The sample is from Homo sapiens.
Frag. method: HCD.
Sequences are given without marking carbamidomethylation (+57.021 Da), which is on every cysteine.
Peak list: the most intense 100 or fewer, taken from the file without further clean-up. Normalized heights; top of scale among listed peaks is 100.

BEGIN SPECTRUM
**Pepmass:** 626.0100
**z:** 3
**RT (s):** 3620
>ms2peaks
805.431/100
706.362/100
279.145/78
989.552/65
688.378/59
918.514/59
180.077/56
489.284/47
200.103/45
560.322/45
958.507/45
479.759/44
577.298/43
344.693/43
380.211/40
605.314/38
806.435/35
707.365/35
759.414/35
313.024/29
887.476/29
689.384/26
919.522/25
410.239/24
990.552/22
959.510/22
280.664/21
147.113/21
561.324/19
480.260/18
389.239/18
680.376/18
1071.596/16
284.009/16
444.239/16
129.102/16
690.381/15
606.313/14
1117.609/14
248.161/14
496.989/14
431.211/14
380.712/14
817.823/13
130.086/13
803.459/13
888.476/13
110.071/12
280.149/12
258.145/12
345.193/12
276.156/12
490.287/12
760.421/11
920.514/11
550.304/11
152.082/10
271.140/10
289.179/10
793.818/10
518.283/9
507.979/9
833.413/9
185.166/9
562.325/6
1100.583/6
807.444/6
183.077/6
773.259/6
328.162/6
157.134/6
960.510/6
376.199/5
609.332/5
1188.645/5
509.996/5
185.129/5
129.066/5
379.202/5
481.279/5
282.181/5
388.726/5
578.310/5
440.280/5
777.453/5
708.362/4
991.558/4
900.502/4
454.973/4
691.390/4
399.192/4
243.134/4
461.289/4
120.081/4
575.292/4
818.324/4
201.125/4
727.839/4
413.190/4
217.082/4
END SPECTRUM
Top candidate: [+42.0106]-HVPLAQAQALVTSELEK (prob. 99%)
Molecular formula: C83H138N22O27 | Monoisotopic mass: 1875.0102 Da | Precursor error: -1.1 ppm | Bonds covered: 16 of 16 | From protein: Protein FAM136A (FAM136A, Q96C01) | Species: Homo sapiens | Order taken from the database: none
Fragment assignments: 110.071 -> H immonium, 129.102 -> y1-H2O+, 130.086 -> y1-NH3+, 147.113 -> y1+, 152.082 -> a1+, 157.134 -> internal-LA-CO, 180.077 -> b1+, 185.129 -> internal-LA, 200.103 -> internal-AQ, 201.125 -> internal-VT, 217.082 -> internal-SE, 243.134 -> internal-EL, 258.145 -> y2-H2O+, 271.140 -> internal-AQA, 276.156 -> y2+, 279.145 -> b2+, 280.149 -> b2+ isotope, 280.664 -> b5++, 282.181 -> internal-PLA, 328.162 -> internal-QAQ, 344.693 -> b6++, 345.193 -> b6++ isotope, 376.199 -> b3+, 380.211 -> b7++, 380.712 -> b7++ isotope, 389.239 -> y3+, 410.239 -> internal-PLAQ, 431.211 -> internal-TSEL, 444.239 -> b8++, 461.289 -> a4+, 479.759 -> b9++, 480.260 -> b9++ isotope, 481.279 -> internal-PLAQA, 489.284 -> b4+, 490.287 -> b4+ isotope, 518.283 -> y4+, 550.304 -> y10-H2O++, 560.322 -> b5+, 561.324 -> b5+ isotope, 562.325 -> b5+ 2nd isotope, 605.314 -> y5+, 606.313 -> y5+ isotope, 609.332 -> internal-PLAQAQ, 688.378 -> b6+, 689.384 -> b6+ isotope, 690.381 -> b6+ 2nd isotope, 691.390 -> b6+ 3rd isotope, 706.362 -> y6+, 707.365 -> y6+ isotope, 759.414 -> b7+, 760.421 -> b7+ isotope, 805.431 -> y7+, 806.435 -> y7+ isotope, 807.444 -> y7+ 2nd isotope, 887.476 -> b8+, 888.476 -> b8+ isotope, 900.502 -> y8-H2O+, 918.514 -> y8+, 919.522 -> y8+ isotope, 958.507 -> b9+, 959.510 -> b9+ isotope, 960.510 -> b9+ 2nd isotope, 989.552 -> y9+, 990.552 -> y9+ isotope, 991.558 -> y9+ 2nd isotope, 1071.596 -> b10+, 1100.583 -> y10-NH3+, 1117.609 -> y10+, 1188.645 -> y11+